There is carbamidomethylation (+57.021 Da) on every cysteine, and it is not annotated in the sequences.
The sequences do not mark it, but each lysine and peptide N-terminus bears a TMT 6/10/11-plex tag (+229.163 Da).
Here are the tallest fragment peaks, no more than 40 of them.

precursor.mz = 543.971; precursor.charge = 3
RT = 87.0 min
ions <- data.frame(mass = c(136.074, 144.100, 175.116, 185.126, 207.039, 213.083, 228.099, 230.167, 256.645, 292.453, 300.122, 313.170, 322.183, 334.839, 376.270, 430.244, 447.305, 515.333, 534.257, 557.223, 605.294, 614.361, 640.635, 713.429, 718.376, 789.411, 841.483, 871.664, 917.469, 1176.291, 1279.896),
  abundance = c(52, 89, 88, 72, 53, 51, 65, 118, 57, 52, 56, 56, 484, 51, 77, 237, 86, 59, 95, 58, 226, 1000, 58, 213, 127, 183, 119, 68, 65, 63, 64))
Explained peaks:
b4 614.36
y2 322.18
b2 430.24
y5 605.29
b5 713.43
y7 789.41
y6 718.38
b6 841.48
tag ion 230.17
y4 534.26
y1 175.12
LA internal 185.13
y8 917.47
a3 515.33
PD internal 213.08
Candidate: AELAVQALAPDFR
Confidence in the match: almost certain
Molecular formula: C71[13C]4H121N18[15N]O21; Monoisotopic mass: 1628.9089 Da; Cleavages seen: 9 of 12; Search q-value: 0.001; Organism: Mus musculus; Precursor neutral mass: 1628.891 Da; Specificity: one end was not made by the enzyme

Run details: Sample organism: Mus musculus. Cleaved with trypsin. Acquisition details: instrument Orbitrap Exploris 240, fragmentation HCD.